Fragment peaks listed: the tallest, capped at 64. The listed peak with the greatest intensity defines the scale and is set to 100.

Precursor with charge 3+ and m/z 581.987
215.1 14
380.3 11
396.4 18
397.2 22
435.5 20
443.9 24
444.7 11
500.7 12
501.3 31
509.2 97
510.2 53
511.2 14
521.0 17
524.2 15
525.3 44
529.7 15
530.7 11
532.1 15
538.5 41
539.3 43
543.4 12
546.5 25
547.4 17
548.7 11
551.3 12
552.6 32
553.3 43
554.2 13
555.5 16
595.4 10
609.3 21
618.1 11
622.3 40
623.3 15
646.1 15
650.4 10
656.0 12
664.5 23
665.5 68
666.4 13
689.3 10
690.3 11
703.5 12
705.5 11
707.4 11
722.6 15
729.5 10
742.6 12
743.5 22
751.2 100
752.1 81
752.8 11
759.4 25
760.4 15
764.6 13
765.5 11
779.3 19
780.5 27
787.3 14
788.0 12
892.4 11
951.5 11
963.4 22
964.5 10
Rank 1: EIGDYFK(+4.03)QHLLQSR(+6.02) (99%)
Theoretical neutral mass: 1742.9349 Da | Intensity explained: 33% | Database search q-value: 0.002 | From protein: tRNA (32-2'-O)-methyltransferase regulator THADA (THADA, Q6YHU6) | Protein's organism: Homo sapiens | Observed mass: 1742.939 Da
Ion assignments: 751.2 = y12++, 509.2 = y4, 665.5 = y10++, 539.3 = y13+++, 622.3 = y5, 501.3 = y12+++ or y8-H2O++, 759.4 = y6, 396.4 = y3, 623.3 = y5 isotope, 760.4 = y6 isotope, 215.1 = a2, 380.3 = y6++

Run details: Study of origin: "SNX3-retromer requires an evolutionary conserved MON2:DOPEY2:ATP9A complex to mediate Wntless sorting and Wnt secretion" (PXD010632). Derived from Homo sapiens. Experimental condition: strain: RPE-1; material: cell lysate; extract: GFP nanotrap immunoprecipitation; silac channels: GFP (light), GFP-SNX3 (medium), GFP-SNX12 (heavy). The proteins underwent trypsin digestion. These are CID spectra acquired on LTQ Orbitrap Velos. MS2 resolution: low (0.5 m/z tolerance).